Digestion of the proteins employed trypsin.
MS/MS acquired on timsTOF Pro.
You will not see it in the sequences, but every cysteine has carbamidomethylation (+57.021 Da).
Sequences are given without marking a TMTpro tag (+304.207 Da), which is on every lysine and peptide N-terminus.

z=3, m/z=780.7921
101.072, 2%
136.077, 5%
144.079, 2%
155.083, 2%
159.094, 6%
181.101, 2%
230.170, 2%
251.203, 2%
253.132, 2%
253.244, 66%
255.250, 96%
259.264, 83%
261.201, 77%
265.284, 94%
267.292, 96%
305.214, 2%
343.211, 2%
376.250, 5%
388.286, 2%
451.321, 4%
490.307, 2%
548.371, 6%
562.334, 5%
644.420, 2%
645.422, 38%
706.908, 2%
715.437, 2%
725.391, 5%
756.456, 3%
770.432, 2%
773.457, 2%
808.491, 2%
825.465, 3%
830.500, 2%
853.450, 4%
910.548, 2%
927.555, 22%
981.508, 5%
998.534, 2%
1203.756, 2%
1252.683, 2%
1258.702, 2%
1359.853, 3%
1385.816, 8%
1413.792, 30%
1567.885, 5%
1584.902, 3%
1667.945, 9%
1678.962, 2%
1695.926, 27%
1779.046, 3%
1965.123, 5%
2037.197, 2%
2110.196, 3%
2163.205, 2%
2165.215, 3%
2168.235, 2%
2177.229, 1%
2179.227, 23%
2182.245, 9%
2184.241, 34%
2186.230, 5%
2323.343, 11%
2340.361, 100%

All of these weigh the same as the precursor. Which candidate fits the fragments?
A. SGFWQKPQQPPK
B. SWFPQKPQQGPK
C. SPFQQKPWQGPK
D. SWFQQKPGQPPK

Pick D, SWFQQKPGQPPK. Matched ions (b and y): 5 for A, 4 for B, 2 for C and 13 for D.

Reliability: confident, 99%
Peaks accounted for:
mz,ion
451.321,y1
548.371,y2
645.422,y3
830.500,y5
927.555,y6
1359.853,y7
808.491,y9++
725.391,b3
853.450,b4
981.508,b5
1413.792,b6
1567.885,b8
1695.926,b9
756.456,y4-NH3
1385.816,a6
1667.945,a9
2340.361,precursor
101.072,Imm-Q
159.094,Imm-W
305.214,cleaved tag